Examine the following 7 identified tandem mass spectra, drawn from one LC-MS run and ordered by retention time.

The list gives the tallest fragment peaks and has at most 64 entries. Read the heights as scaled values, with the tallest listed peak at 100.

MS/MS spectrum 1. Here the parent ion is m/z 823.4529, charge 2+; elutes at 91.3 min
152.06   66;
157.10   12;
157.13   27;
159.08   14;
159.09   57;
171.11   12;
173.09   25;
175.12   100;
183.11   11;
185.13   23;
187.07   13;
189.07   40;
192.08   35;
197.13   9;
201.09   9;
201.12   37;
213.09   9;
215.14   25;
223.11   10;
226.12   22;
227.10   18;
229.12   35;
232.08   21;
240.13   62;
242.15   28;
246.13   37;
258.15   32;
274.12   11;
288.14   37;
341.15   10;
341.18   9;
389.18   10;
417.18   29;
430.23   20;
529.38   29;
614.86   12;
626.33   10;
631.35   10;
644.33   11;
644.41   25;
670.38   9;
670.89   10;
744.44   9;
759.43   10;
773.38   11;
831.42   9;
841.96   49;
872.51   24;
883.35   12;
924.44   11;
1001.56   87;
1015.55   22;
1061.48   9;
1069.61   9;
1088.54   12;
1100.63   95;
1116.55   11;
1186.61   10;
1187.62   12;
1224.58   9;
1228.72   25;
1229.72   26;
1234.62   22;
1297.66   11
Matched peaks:
175.12	y1
189.07	b2
288.14	b3
389.18	a4
417.18	b4
529.38	y4
614.86	y10++
626.33	b6-H2O
644.41	y5
670.38	y11-H2O++
670.89	y11-NH3++
759.43	y6
773.38	b7
872.51	y7
1001.56	y8
1100.63	y9
1228.72	y10
1229.72	y10 M+1
Proposed sequence: MGVEKVELDDLLKR via the M+1 peak 99%
Theoretical neutral mass: 1643.8916 Da
Bond coverage: 10 of 13
Organism: Ruegeria pomeroyi
Neutral mass: 1644.891 Da (M+1 peak)

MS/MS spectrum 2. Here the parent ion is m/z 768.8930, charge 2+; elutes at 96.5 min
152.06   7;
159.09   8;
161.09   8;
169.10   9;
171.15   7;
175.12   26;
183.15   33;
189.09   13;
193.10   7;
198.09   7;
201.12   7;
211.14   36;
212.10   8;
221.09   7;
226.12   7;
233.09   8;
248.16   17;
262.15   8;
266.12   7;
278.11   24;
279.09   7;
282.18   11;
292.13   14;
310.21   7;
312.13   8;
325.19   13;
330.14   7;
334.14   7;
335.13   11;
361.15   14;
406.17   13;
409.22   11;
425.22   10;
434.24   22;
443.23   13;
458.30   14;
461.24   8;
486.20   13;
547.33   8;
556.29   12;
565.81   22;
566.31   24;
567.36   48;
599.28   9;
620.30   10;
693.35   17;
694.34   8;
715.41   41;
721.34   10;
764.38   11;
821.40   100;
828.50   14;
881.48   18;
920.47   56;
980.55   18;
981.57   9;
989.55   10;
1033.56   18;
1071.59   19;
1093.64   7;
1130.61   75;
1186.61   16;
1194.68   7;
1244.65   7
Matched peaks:
175.12	y1
262.15	y2
266.12	internal-GAH
292.13	b3
310.21	internal-PLV
325.19	internal-NPL
335.13	internal-GYN
406.17	b4
409.22	y3
486.20	b5-NH3
556.29	y4
565.81	y10++
566.31	y10++ M+1
599.28	b6-NH3
693.35	y5
764.38	y6
821.40	y7
920.47	y8
1033.56	y9
1130.61	y10
1244.65	y11
Proposed sequence: AGYNPLVGAHFFSR via the M+1 peak 99%
Theoretical neutral mass: 1534.7681 Da
Bond coverage: 11 of 13
Organism: Ruegeria pomeroyi
Neutral mass: 1535.771 Da (M+1 peak)

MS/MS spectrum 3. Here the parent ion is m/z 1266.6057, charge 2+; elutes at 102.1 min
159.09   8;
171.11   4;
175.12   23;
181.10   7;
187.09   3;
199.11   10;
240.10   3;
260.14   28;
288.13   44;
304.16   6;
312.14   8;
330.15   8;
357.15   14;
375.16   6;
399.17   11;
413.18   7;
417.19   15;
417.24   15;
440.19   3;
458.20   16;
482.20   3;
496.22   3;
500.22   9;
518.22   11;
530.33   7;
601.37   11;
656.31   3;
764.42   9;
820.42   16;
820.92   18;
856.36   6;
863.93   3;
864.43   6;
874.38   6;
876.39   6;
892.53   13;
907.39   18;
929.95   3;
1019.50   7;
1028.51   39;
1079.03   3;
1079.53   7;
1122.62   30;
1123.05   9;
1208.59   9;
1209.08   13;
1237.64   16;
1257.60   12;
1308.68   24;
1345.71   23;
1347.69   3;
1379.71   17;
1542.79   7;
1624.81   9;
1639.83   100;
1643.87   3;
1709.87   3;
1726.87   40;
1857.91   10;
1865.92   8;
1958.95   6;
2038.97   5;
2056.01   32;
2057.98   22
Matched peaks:
159.09	imm(W)
171.11	internal-TP-CO
175.12	y1
181.10	internal-TP-H2O
199.11	internal-TP
260.14	a2
288.13	b2
304.16	y2
312.14	internal-PTM-H2O
330.15	internal-PTM
357.15	b3-H2O
375.16	b3
458.20	b4-H2O
518.22	internal-PYAAD
530.33	y4
601.37	y5
656.31	b6-H2O
764.42	y6
820.42	y14++
820.92	y14++ M+1
863.93	y15++
864.43	y15++ M+1
874.38	b8-H2O
892.53	y7
1019.50	y18-H2O++
1028.51	y18++
1079.03	y19++
1079.53	y19++ M+1
1122.62	y9
1237.64	y10
1257.60	precursor-NH3++
1308.68	y11
1379.71	y12
1542.79	y13
1639.83	y14
1726.87	y15
1857.91	y16
1958.95	y17
2038.97	y18-NH3
2056.01	y18
Proposed sequence: TWSTPTMSPYAADTEKYAILER via the M+1 peak 99%
Theoretical neutral mass: 2530.2050 Da
Bond coverage: 18 of 21
Organism: Ruegeria pomeroyi
Neutral mass: 2531.197 Da (M+1 peak)

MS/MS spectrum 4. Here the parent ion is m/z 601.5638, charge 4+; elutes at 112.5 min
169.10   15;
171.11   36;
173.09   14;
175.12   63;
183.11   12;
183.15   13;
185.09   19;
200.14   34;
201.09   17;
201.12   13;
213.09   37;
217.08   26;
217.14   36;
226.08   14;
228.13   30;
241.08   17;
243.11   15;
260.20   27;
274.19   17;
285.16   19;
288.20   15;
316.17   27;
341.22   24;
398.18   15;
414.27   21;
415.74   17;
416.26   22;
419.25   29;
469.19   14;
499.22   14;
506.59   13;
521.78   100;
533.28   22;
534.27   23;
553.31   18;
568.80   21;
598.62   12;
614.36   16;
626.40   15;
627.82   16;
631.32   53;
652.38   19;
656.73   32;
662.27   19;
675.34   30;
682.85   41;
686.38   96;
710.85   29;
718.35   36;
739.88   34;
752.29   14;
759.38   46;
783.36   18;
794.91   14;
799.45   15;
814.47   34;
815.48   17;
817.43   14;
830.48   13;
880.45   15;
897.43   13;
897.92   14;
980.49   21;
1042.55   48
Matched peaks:
200.14	a2
228.13	b2
260.20	y2
341.22	b3
415.74	y7++
521.78	y9++
627.82	y11++
830.48	y7
1042.55	y9
Proposed sequence: LNLLVHC[Carbamidomethyl]LDAPDPDAVRDEIK 90%
Theoretical neutral mass: 2402.2264 Da
Error: -0.1 ppm
Bond coverage: 6 of 20
Organism: Ruegeria pomeroyi
Neutral mass: 2402.226 Da

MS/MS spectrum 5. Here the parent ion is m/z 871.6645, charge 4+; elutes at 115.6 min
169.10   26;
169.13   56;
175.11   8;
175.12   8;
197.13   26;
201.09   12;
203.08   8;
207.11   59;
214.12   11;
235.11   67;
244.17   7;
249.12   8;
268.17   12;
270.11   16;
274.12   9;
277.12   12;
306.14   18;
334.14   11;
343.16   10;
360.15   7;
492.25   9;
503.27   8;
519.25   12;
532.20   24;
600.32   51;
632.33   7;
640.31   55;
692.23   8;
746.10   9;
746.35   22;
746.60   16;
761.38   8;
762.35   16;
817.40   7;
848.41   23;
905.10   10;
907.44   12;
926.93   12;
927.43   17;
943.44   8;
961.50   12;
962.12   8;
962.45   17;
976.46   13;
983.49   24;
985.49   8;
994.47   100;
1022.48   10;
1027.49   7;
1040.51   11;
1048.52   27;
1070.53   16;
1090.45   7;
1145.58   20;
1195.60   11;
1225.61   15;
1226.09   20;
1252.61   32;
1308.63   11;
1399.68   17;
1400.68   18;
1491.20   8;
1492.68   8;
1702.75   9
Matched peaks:
175.12	y1
207.11	a2
235.11	b2
268.17	internal-APV
270.11	internal-PGD
306.14	b3
532.20	internal-PGDFD
640.31	y11++
692.23	internal-PGDFDC[Carbamidomethyl]
762.35	y13++
817.40	y21+++
907.44	y8
926.93	y16++
927.43	y16++ M+1
962.12	y25+++
962.45	y25+++ M+1
976.46	y17++
994.47	y26+++
1022.48	y9
1027.49	y27+++
1040.51	y18++
1145.58	y20++
1225.61	y21++
1308.63	b24-NH3++
1491.20	y26++
Proposed sequence: AYAPVPGDFDC[Carbamidomethyl]PIKVTIDEDTRDGC[Carbamidomethyl]PLFTGR via the M+1 peak 99%
Theoretical neutral mass: 3481.6282 Da
Bond coverage: 15 of 30
Organism: Ruegeria pomeroyi
Neutral mass: 3482.629 Da (M+1 peak)

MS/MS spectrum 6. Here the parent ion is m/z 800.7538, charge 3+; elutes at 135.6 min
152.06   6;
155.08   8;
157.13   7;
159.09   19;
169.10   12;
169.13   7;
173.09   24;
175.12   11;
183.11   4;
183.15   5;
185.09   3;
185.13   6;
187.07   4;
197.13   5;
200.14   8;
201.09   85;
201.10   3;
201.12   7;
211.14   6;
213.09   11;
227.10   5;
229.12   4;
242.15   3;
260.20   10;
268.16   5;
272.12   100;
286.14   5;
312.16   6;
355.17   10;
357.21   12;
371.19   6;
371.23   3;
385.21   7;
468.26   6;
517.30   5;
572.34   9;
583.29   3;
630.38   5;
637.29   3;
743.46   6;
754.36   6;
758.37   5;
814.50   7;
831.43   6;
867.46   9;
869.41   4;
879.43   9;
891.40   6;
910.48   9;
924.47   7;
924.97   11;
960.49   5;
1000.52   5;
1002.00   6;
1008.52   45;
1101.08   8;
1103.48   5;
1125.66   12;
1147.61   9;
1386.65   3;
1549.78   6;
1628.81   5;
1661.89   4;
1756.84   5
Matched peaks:
157.13	internal-AL-CO
159.09	imm(W)
169.10	internal-PA
173.09	a2
183.15	internal-LP-CO
185.13	internal-AL
201.09	b2
201.12	internal-LD-CO
211.14	internal-LP
229.12	internal-LD
242.15	internal-LQ
260.20	y2
272.12	b3
357.21	a4
371.19	internal-LQE
371.23	y3-H2O
385.21	b4
468.26	internal-LPAW
517.30	y4
583.29	internal-PAWLD
630.38	y5
743.46	y6
814.50	y7
831.43	y15++
924.47	y16++
924.97	y16++ M+1
1008.52	y18++
1147.61	y10
1661.89	y15
Proposed sequence: AEALPAWLDSAQPDVALLQEIK with a sodium ion in place of a proton (+21.982 Da); the site is not settled 90%
Organism: Ruegeria pomeroyi
Neutral mass: 2399.240 Da

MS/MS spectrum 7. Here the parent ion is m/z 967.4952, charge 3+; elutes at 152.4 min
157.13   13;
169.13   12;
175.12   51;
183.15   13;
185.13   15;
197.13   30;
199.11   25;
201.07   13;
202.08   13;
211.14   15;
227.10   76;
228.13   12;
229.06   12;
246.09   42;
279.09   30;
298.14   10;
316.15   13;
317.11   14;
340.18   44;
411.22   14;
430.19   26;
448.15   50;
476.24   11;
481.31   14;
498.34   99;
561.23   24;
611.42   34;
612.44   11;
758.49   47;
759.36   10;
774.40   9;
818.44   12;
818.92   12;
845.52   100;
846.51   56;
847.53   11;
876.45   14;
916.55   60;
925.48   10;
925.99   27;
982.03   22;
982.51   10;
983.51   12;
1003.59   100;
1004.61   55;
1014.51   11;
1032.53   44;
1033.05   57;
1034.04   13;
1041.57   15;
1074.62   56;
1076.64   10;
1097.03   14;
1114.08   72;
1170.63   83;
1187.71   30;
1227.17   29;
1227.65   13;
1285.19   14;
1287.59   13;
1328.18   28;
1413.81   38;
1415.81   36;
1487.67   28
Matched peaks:
157.13	internal-LA-CO
175.12	y1
183.15	internal-LP-CO
185.13	internal-LA
199.11	internal-PE-CO
202.08	internal-NS
211.14	internal-LP
227.10	internal-PE
229.06	b2-NH3
246.09	b2
298.14	internal-APE
316.15	internal-SDI
317.11	internal-NSD
340.18	internal-PEL
411.22	internal-APEL
430.19	internal-NSDI
448.15	b4
481.31	y4-NH3
498.34	y4
561.23	b5
611.42	y5
758.49	y6
818.44	y15++
845.52	y7
916.55	y8
925.48	y17++
982.03	y18++
1003.59	y9
1074.62	y10
1114.08	y20++
1170.63	y21++
1187.71	y11
1227.17	y22++
1328.18	y24++
1413.81	y13
1487.67	b13
Proposed sequence: MNSDILYTIVDEAPELASASFLPIIR, carrying a sodium ion in place of a proton (+21.982 Da) at an undetermined site 90%
Organism: Ruegeria pomeroyi
Neutral mass: 2899.464 Da

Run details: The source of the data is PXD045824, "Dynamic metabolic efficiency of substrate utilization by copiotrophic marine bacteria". Species in the dataset: Alteromonas macleodii and Ruegeria pomeroyi DSS-3. Two copiotrophic marine bacteria, Ruegeria pomeroyi DSS-3 and Alteromonas macleodii MIT1002, were grown in batch culture on glucose, acetate, or both at equal carbon equivalents. Growth, uptake, respiration and gene and protein expression were followed through the growth cycle to understand determinants of bacterial growth and carbon use efficiency. Proteomes of biological triplicates were measured by label-free LC-MS/MS. Proteolysis was carried out with trypsin. Instrument of acquisition: Orbitrap Fusion.